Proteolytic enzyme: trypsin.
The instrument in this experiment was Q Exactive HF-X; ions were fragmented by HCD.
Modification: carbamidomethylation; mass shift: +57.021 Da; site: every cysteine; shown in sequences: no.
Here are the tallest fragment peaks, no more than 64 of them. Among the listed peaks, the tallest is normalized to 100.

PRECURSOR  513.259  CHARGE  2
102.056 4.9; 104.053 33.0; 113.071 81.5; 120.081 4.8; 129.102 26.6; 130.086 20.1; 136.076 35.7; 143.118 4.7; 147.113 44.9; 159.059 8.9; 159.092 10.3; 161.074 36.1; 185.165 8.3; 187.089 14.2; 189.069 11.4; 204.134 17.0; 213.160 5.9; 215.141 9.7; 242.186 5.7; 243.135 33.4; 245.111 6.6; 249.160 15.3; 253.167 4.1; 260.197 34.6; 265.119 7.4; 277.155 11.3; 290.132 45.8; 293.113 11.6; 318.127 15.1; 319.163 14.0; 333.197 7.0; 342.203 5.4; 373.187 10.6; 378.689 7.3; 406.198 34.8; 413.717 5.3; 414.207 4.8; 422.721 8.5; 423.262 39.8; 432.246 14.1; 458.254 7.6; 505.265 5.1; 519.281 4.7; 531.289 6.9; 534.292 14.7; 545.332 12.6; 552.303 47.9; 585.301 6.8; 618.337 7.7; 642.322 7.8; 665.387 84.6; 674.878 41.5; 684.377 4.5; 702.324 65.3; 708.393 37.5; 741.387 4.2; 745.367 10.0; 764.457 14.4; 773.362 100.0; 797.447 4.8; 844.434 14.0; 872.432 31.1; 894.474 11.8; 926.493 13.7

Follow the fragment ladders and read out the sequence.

The precursor, m/z 513.259 with charge state 2+, has neutral mass 1024.503 Da.

For the y series, read from the C-terminus and start from water plus a proton (19.018):
y1 147.113: +128.095 = K
y2 204.134: +57.021 = G
y3 319.163: +115.029 = D
y4 432.246: +113.083 = L/I
y5 545.332: +113.086 = L/I
y6 708.393: +163.061 = Y
y7 894.474: +186.081 = W
MH+ - last y ion: 131.04 = M

Assigned peptide MWYLLDGK, theoretical mass 1024.505 Da. These steps cannot tell L from I.

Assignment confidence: very high, 99%
Fragment annotation: 147.113 (y1) | 204.134 (y2) | 319.163 (y3) | 432.246 (y4) | 545.332 (y5) | 708.393 (y6) | 894.474 (y7) | 318.127 (b2) | 129.102 (y1-H2O) | 130.086 (y1-NH3) | 290.132 (a2) | 342.203 (int(LLD)) | 505.265 (int(YLLD)) | 104.053 (Imm-M) | 136.076 (Imm-Y) | 159.092 (Imm-W)
Further peaks fit a co-eluting peptide: GMLREDAVLEYLK [z=3] - 189.069 (b2) | 260.197 (y2) | 423.262 (y3) | 458.254 (b4) | 552.303 (y4) | 665.387 (y5) | 702.324 (b6) | 764.457 (y6) | 773.362 (b7) | 872.432 (b8)